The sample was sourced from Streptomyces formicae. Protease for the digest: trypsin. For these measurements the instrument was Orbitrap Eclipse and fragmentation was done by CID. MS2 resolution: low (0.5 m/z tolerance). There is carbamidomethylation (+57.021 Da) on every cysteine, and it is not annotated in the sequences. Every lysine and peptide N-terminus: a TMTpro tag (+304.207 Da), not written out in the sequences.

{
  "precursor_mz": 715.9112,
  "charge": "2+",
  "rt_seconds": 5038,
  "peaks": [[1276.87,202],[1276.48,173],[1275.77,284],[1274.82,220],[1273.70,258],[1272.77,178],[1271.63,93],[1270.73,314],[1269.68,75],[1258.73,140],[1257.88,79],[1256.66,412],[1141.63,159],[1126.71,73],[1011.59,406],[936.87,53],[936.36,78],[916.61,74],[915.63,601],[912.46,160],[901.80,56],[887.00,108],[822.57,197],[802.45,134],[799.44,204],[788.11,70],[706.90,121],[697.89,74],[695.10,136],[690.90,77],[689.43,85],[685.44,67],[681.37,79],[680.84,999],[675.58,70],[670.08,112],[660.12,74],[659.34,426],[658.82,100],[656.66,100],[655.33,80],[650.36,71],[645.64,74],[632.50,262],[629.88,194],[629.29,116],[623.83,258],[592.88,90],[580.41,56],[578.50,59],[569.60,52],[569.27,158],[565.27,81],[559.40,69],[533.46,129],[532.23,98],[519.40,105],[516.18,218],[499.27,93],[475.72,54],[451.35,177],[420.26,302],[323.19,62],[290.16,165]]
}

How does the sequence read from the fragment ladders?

The precursor has m/z 715.9112 and charge 2+, which gives a neutral mass of 1429.808 Da.

y fragments, read from the C-terminus, starting with one water and one proton (19.018):
y2 290.16: +271.14 = a gap that fits D + R (order open)
y4 516.18: +226.02 = a gap that fits E + P, or L/I + L/I (order open)
y5 629.29: +113.11 = L/I
y7 799.44: +170.15 = a gap that fits A + V, or G + L/I (order open)
y8 912.46: +113.02 = L/I
y9 1011.59: +99.13 = V
MH+ - last y ion: 419.23 = D with the terminal +304.21

b series, N-terminal residue first, counted from a proton (1.007):
b1 420.26: +419.25 = D with the terminal +304.21
b2 519.40: +99.14 = V
b3 632.50: +113.10 = L/I
b4 689.43: +56.93 = G
b5 802.45: +113.02 = L/I
b6 915.63: +113.18 = L/I
b8 1141.63: +226.00 = a gap that fits E + P, or L/I + L/I (order open)
b9 1256.66: +115.03 = D
Gap between the last b ion and the whole peptide (MH+, less water): 156.14 = R

The steps fix DVLGLL[226.00]DR, where a mass stands for residues that they leave open. L stands for leucine or isoleucine, which have the same mass.

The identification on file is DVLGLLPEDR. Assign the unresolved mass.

226.00 = PE (calculated 226.095)
Calculated mass 1429.810 Da; observed 1429.808 Da.

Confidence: 0.99
Peak annotations:
y2: 290.16
b1: 420.26
y4-NH3: 499.27
y4: 516.18
b2: 519.40
y5: 629.29
b3: 632.50
b4: 689.43
parent-H2O(2+): 706.90
y7: 799.44
b5: 802.45
y8: 912.46
b6: 915.63
b6 iso1: 916.61
y9: 1011.59
b8: 1141.63
b9: 1256.66